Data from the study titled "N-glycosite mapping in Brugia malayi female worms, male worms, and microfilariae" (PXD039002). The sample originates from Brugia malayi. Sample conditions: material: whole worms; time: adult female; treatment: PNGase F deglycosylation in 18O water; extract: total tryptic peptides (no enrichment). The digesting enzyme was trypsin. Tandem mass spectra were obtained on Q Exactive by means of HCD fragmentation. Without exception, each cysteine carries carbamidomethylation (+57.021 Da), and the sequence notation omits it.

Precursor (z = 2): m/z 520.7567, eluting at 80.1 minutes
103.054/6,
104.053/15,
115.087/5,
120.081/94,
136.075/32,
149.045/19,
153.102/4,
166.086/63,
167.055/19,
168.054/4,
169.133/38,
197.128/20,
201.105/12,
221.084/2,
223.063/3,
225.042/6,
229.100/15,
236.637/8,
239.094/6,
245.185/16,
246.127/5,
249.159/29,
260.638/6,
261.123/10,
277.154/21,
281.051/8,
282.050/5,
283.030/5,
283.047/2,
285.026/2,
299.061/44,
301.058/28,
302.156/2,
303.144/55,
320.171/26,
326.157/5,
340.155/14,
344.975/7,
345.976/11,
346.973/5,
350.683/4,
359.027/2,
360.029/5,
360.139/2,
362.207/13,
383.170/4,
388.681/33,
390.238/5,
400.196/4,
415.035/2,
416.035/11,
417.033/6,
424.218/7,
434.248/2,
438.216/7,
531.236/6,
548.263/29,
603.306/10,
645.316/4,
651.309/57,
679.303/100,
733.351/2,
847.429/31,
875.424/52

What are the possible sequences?
1. YRPMMPVF: 95%

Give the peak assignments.
104.053 imm(M), 120.081 imm(F), 136.075 imm(Y), 166.086 y1, 169.133 int. PV-CO, 197.128 int. PV, 201.105 int. PM-CO, 229.100 int. PM, 302.156 b2-H2O, 303.144 b2-NH3, 320.171 b2, 340.155 b5^2, 360.139 int. PMM, 362.207 y3, 388.681 b6^2, 400.196 b3-NH3, 438.216 b7^2, 531.236 b4-NH3, 548.263 b4, 651.309 a5, 679.303 b5, 847.429 a7, 875.424 b7

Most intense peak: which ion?
m/z 679.303 is due to b5, that is, the first 5 residues (YRPMM), charge 1+.

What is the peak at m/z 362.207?
m/z 362.207 is due to y3, that is, the last 3 residues (PVF), charge 1+.

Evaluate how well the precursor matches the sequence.
Theoretical m/z = 520.7564, thus error = +0.5 ppm.